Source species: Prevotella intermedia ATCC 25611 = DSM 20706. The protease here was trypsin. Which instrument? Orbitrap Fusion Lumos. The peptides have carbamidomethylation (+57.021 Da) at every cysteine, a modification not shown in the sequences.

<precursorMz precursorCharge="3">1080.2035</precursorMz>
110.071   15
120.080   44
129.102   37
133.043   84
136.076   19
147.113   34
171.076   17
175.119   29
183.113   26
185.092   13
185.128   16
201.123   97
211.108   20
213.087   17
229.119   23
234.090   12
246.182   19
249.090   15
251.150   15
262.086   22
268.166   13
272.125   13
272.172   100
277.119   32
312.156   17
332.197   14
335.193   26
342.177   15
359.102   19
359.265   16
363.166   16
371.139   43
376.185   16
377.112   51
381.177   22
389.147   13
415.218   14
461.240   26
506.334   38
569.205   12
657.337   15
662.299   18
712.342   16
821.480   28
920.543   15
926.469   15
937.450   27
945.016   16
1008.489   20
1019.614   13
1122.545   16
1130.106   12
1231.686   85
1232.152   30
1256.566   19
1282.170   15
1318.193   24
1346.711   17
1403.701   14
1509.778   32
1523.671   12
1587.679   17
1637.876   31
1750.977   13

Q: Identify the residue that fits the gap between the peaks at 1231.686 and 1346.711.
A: The difference is 115.025, which corresponds to aspartate (D), residue mass 115.027.

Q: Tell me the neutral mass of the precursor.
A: The value is 3237.589 Da, the product of (m/z − 1.00728) and 3.

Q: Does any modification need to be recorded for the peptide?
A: No reportable modification.

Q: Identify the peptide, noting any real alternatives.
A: EVCTDATGFAEAVHIKYDPDVVSLDFLVK
How sure: 99%

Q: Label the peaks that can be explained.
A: 110.071 [Imm-H] | 120.080 [Imm-F] | 129.102 [y(1)-H2O] | 133.043 [Imm-C(cam)] | 136.076 [Imm-Y] | 147.113 [y(1)] | 201.123 [a(2)] | 211.108 [b(2)-H2O] | 229.119 [b(2)] | 246.182 [y(2)] | 272.125 [internal-AEA] | 312.156 [internal-PDV] | 359.102 [internal-CTD-H2O] | 359.265 [y(3)] | 371.139 [b(3)-H2O] | 376.185 [internal-LDF] | 377.112 [internal-CTD] | 389.147 [b(3)] | 415.218 [internal-VSLD] | 506.334 [y(4)] | 821.480 [y(7)] | 920.543 [y(8)] | 1019.614 [y(9)] | 1231.686 [y(11)] | 1282.170 [y(23)++] | 1346.711 [y(12)] | 1509.778 [y(13)] | 1637.876 [y(14)] | 1750.977 [y(15)]